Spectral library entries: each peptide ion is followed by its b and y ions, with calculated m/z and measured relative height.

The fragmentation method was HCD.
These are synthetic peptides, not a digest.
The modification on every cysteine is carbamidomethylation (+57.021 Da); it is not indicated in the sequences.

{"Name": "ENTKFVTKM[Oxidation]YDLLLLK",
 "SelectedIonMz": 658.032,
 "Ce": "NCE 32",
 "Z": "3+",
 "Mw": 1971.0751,
 "MZ": [1024.575, 948.515, 877.539, 865.002, 856.950, 820.420, 814.478, 800.408, 750.431, 743.866, 719.372, 714.476, 687.324, 676.897, 627.362, 620.304, 599.449, 576.839, 486.365, 373.281, 345.140, 260.197, 244.093, 147.113],
 "rel": [29, 12, 51, 13, 9, 13, 20, 17, 27, 8, 19, 27, 19, 12, 19, 10, 27, 20, 15, 25, 12, 68, 24, 100],
 "ion": ["y8+", "b8+", "y7+", "y14++", "b14++", "b7+", "y13++", "b13++", "y12++", "b12++", "b6+", "y6+", "b11++", "y11++", "y10++", "b5+", "y5+", "y9++", "y4+", "y3+", "b3+", "y2+", "b2+", "y1+"]}

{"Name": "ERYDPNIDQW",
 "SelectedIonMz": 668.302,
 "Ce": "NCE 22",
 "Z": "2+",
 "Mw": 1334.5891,
 "MZ": [1131.506, 1050.453, 1003.448, 888.421, 887.389, 775.337, 772.362, 661.294, 603.781, 566.257, 564.241, 561.267, 502.228, 448.183, 444.714, 388.172, 333.156, 286.151, 205.097],
 "rel": [86, 2, 59, 100, 1, 36, 18, 3, 1, 26, 37, 5, 20, 25, 17, 5, 23, 3, 52],
 "ion": ["b9+", "y8+", "b8+", "b7+", "y7+", "b6+", "y6+", "b5+", "y9++", "b9++", "b4+", "y4+", "b8++", "y3+", "b7++", "b6++", "y2+", "b2+", "y1+"]}

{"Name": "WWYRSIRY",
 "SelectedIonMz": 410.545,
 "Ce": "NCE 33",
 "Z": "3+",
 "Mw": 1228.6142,
 "MZ": [538.298, 522.275, 451.266, 429.235, 347.703, 338.182, 182.081],
 "rel": [17, 100, 4, 50, 34, 5, 10],
 "ion": ["y4+", "y7++", "y3+", "y6++", "y5++", "y2+", "y1+"]}

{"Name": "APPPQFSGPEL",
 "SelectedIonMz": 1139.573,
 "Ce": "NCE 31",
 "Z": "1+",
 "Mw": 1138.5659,
 "MZ": [1068.536, 1008.479, 971.483, 874.430, 782.383, 725.362, 638.330, 502.251, 491.261, 358.197, 266.150, 169.097],
 "rel": [33, 4, 100, 13, 11, 5, 10, 3, 6, 7, 8, 9],
 "ion": ["y10+", "b10+", "y9+", "y8+", "b8+", "b7+", "b6+", "y5+", "b5+", "y3+", "b3+", "b2+"]}

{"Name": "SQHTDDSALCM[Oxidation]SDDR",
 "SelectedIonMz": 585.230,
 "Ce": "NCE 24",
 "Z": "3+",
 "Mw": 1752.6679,
 "MZ": [1115.442, 955.412, 912.355, 842.328, 799.271, 771.290, 769.796, 684.258, 675.258, 639.240, 631.742, 569.231, 558.225, 535.716, 492.205, 478.209, 456.681, 454.204, 421.667, 405.173, 400.139, 386.149, 353.157, 320.124, 290.146, 216.098, 175.119],
 "rel": [3, 38, 21, 86, 100, 12, 3, 6, 1, 54, 3, 3, 9, 2, 41, 14, 43, 2, 18, 7, 62, 3, 2, 7, 11, 2, 4],
 "ion": ["b10+", "b9+", "y7+", "b8+", "y6+", "b7+", "y13++", "b6+", "b12++", "y5+", "b11++", "b5+", "b10++", "y9++", "y4+", "b9++", "y7++", "b4+", "b8++", "y3+", "y6++", "b7++", "b3+", "y5++", "y2+", "b2+", "y1+"]}

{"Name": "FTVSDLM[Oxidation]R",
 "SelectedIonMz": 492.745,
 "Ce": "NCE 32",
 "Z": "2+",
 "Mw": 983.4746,
 "MZ": [837.413, 736.366, 637.297, 550.265, 435.238, 368.687, 322.154, 249.123, 175.119],
 "rel": [29, 88, 100, 18, 20, 3, 3, 39, 8],
 "ion": ["y7+", "y6+", "y5+", "y4+", "y3+", "y6++", "y2+", "b2+", "y1+"]}

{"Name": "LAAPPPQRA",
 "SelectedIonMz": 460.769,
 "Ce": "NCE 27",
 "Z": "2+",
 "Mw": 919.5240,
 "MZ": [807.447, 736.410, 665.373, 568.320, 471.267, 368.709, 333.190, 284.664, 256.166, 185.128],
 "rel": [4, 10, 38, 31, 6, 13, 100, 12, 9, 22],
 "ion": ["y8+", "y7+", "y6+", "y5+", "y4+", "y7++", "y6++", "y5++", "b3+", "b2+"]}

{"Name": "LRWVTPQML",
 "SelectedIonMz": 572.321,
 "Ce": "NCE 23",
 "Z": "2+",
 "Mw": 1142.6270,
 "MZ": [1030.550, 1012.540, 881.499, 874.449, 656.388, 589.301, 555.340, 515.779, 506.773, 488.254, 441.253, 391.201, 377.224, 270.192, 263.142, 132.102],
 "rel": [1, 16, 100, 2, 79, 18, 25, 2, 54, 48, 38, 2, 2, 3, 40, 7],
 "ion": ["y8+", "b8+", "b7+", "y7+", "b5+", "y5+", "b4+", "y8++", "b8++", "y4+", "b7++", "y3+", "b6++", "b2+", "y2+", "y1+"]}

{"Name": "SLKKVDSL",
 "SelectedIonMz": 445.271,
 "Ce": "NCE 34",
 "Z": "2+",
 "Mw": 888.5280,
 "MZ": [802.503, 758.441, 689.419, 671.409, 561.324, 556.382, 457.313, 433.229, 401.755, 379.724, 345.213, 336.208, 334.161, 329.218, 281.166, 219.134, 201.123, 132.102],
 "rel": [3, 9, 100, 36, 100, 22, 8, 17, 19, 7, 20, 14, 10, 32, 2, 34, 29, 32],
 "ion": ["y7+", "b7+", "y6+", "b6+", "y5+", "b5+", "b4+", "y4+", "y7++", "b7++", "y6++", "b6++", "y3+", "b3+", "y5++", "y2+", "b2+", "y1+"]}